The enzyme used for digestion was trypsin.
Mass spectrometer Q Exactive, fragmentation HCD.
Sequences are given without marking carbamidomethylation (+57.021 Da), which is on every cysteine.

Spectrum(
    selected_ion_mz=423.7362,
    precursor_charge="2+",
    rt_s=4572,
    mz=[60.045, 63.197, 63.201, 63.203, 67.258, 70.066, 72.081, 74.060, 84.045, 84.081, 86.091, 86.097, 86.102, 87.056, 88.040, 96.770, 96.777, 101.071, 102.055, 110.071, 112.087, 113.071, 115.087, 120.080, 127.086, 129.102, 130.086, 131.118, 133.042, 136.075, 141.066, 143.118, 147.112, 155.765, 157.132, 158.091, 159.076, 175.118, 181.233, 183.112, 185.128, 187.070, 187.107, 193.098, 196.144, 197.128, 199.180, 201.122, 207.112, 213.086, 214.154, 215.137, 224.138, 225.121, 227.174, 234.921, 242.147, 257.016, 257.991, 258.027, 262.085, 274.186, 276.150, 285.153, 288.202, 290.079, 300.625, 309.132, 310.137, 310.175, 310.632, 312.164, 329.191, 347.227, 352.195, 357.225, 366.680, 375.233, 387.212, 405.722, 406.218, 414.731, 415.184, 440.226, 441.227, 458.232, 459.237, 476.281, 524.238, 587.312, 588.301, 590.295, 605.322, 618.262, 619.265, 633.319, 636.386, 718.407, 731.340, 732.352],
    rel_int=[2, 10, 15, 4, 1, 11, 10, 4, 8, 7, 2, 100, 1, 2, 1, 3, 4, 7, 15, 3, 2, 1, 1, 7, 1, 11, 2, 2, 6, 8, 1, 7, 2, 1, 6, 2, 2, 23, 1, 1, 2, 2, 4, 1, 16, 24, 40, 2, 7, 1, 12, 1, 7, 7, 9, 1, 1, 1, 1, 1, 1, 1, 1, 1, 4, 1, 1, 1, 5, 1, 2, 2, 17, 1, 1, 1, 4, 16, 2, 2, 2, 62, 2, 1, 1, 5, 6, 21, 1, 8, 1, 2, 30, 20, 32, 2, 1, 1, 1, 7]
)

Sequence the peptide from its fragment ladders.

The uncharged mass of the precursor at m/z 423.7362 (2+) is 845.458 Da.

The y ladder begins at 19.018 (water plus a proton) and is read from the C-terminus:
y1 175.118: +156.100 = R
y2 288.202: +113.084 = L/I
y3 375.233: +87.031 = S
y4 476.281: +101.048 = T
y5 605.322: +129.041 = E
y6 718.407: +113.085 = L/I
MH+ exceeds the last y ion by 128.06, corresponding to Q

The peptide assignment is QLETSIR, for which the calculated mass is 845.461 Da. These steps cannot tell L from I.

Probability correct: 0.99
Assignments: 175.118 = y1; 288.202 = y2; 375.233 = y3; 476.281 = y4; 605.322 = y5; 718.407 = y6; 242.147 = b2; 158.091 = y1-NH3; 357.225 = y3-H2O; 587.312 = y5-H2O; 588.301 = y5-NH3; 224.138 = b2-H2O; 225.121 = b2-NH3; 101.071 = a1; 214.154 = a2; 414.731 = precursor-H2O++; 183.112 = SI-H2O internal; 201.122 = SI internal; 60.045 = Imm-S; 74.060 = Imm-T; 84.045 = Imm-E-H2O; 86.097 = Imm-L/I; 102.055 = Imm-E; 112.087 = Imm-R-NH3